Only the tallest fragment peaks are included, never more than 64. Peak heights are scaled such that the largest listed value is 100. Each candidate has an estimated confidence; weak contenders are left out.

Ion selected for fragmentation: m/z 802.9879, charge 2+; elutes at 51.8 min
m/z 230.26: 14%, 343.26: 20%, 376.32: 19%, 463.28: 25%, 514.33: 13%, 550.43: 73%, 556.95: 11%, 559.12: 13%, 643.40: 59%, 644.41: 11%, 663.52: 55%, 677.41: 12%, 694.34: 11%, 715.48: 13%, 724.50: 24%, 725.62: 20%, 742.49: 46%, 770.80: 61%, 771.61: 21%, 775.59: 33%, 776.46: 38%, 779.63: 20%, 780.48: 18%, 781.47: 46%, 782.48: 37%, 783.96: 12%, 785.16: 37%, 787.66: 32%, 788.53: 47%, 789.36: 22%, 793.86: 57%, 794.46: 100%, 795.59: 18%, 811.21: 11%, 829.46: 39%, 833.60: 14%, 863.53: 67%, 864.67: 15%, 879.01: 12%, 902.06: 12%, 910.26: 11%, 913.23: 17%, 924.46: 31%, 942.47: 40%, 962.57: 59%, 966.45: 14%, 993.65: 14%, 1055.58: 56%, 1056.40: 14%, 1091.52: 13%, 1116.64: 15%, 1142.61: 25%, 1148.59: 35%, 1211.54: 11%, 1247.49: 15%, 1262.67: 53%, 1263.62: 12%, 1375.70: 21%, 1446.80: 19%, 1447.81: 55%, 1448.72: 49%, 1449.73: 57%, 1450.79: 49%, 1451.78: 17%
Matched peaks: 343.26 (b1) | 376.32 (y1) | 463.28 (y2) | 514.33 (b3) | 550.43 (y3) | 643.40 (b4) | 644.41 (b4 13C) | 663.52 (y4) | 742.49 (b5) | 776.46 (y5) | 793.86 (precursor-H2O 2+) | 829.46 (b6) | 863.53 (y6) | 864.67 (y6 13C) | 942.47 (b7) | 962.57 (y7) | 1055.58 (b8) | 1056.40 (b8 13C) | 1091.52 (y8) | 1142.61 (b9) | 1148.59 (y9) | 1262.67 (y10) | 1263.62 (y10 13C)
Proposed peptide: [+229.1629]-INGEVSIISSK[+229.1629]
Certainty: confident, 99%
Modified residues: a TMT 6/10/11-plex tag on the N-terminus and a TMT 6/10/11-plex tag on K11
Formula: C65[13C]8H127N15[15N]2O22
Theoretical neutral mass: 1603.9551 Da
Precursor mass error: +3.8 ppm
Intensity explained: 44%
Protein match: CD2-associated protein (Cd2ap, Q9JLQ0)
Residues: 426-436
Organism: Mus musculus
Observed mass: 1603.961 Da

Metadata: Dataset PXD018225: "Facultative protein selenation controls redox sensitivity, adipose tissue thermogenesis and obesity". The sample under study is from Mus musculus. Enzyme: trypsin. The instrument in this experiment was LTQ Orbitrap Velos; ions were fragmented by CID. Fragment masses are of low resolution, good to about 0.5 m/z.